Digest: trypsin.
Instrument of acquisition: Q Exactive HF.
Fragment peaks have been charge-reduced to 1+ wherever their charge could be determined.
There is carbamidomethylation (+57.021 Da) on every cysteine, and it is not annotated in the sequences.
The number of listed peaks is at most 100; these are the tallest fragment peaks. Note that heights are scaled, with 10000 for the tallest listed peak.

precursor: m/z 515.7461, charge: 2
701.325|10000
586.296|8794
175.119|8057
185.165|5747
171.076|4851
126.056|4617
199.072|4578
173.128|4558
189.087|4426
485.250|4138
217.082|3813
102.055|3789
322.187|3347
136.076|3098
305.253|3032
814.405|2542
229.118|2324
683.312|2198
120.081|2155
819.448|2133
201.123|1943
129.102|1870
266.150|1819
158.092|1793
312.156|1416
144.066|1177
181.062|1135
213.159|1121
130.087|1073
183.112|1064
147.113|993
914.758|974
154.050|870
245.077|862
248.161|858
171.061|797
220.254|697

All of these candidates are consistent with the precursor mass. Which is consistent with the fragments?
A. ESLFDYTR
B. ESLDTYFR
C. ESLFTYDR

B, that is, ESLDTYFR. b and y ions matched: 4 for A, 7 for B and 4 for C.

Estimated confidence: firm, 99%
Ion assignments:
m/z 102.055: a1
m/z 120.081: immonium F
m/z 136.076: immonium Y
m/z 158.092: y1-NH3
m/z 173.128: int SL-CO
m/z 175.119: y1
m/z 183.112: int SL-H2O
m/z 189.087: a2
m/z 199.072: b2-H2O
m/z 201.123: int SL
m/z 217.082: b2
m/z 229.118: int LD
m/z 312.156: b3-H2O
m/z 322.187: y2
m/z 485.250: y3
m/z 586.296: y4
m/z 683.312: y5-H2O
m/z 701.325: y5
m/z 814.405: y6